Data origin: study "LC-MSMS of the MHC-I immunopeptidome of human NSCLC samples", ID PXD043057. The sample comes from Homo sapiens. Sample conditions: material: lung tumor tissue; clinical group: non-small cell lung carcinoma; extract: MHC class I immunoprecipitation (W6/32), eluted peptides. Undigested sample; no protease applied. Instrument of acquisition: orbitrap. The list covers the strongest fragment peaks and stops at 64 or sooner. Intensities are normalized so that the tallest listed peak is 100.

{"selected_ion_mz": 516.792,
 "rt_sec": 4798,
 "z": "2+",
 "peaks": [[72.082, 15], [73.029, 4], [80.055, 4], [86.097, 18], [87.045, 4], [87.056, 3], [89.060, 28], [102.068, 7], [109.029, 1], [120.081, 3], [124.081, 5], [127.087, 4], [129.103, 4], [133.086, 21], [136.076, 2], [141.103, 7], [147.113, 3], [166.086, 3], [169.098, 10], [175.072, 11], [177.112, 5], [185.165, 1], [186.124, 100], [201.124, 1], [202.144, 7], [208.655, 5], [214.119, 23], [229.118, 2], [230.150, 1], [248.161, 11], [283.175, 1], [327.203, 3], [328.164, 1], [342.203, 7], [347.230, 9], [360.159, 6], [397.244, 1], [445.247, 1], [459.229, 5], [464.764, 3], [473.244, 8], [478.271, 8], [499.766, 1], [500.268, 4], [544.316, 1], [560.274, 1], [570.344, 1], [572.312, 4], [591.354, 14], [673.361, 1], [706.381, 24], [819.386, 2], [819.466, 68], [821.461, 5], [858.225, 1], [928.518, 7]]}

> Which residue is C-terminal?
K = lysine.

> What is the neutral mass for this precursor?
In daltons, 1031.569, from (m/z − 1.00728) × 2.

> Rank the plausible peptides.
1) NVLDIMVTK (99%)

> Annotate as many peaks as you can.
{"V immonium": 72.08, "L/I immonium": 86.10, "a1": 87.06, "y1-H2O": 129.10, "y1": 147.11, "a2": 186.12, "int VT": 201.12, "b2": 214.12, "int LD": 229.12, "y2-H2O": 230.15, "y2": 248.16, "b3": 327.20, "int LDI": 342.20, "y3": 347.23, "int DIM": 360.16, "int IMVT": 445.25, "int DIMV": 459.23, "int LDIM": 473.24, "y4": 478.27, "y5": 591.35, "y6": 706.38, "y7": 819.47}